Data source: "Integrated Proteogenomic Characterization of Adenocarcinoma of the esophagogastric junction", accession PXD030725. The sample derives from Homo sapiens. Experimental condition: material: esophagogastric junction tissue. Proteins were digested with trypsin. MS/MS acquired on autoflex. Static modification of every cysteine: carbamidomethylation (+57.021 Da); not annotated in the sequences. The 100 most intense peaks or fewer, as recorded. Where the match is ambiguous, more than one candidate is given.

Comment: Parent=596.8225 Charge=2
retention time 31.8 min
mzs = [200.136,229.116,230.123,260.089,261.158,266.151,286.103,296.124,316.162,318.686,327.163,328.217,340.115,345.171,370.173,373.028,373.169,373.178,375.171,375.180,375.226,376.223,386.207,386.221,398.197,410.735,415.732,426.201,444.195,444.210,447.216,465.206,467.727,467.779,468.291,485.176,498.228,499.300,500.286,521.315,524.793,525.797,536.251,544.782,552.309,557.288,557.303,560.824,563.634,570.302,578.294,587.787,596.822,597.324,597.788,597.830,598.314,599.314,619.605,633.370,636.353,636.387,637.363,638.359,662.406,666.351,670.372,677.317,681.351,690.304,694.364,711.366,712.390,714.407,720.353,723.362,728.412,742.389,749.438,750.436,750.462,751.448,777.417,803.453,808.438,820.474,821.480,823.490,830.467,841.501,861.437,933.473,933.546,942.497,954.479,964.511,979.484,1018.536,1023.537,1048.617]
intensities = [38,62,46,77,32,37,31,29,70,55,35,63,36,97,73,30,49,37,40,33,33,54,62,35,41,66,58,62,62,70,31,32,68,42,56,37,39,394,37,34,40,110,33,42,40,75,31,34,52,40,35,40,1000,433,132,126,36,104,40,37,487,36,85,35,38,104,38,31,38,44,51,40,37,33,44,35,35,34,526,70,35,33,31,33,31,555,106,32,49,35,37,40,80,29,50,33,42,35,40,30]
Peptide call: SGDIALHINPR (prob. 99%)
PTMs: none
Monoisotopic mass: 1191.6360 Da
Error: -4.7 ppm
Intensity explained: 58%
Bonds covered: 8 of 10
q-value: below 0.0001
Measured neutral mass: 1191.630 Da
Specificity: one end was not made by the enzyme
Explained peaks: 229.116 -> int(DI), 260.089 -> b3, 318.686 -> y5++, 373.169 -> b4, 375.226 -> y6++, 386.221 -> y3, 410.735 -> y7++, 426.201 -> b5-H2O, 444.210 -> b5, 499.300 -> y4, 524.793 -> y9++, 557.288 -> b6, 596.822 -> precursor++, 597.324 -> precursor++ M+1, 597.830 -> precursor++ M+2, 636.353 -> y5, 666.351 -> a7, 694.364 -> b7, 749.438 -> y6, 750.436 -> y6 M+1, 803.453 -> y7-NH3, 820.474 -> y7, 821.480 -> y7 M+1, 933.546 -> y8, 1018.536 -> b10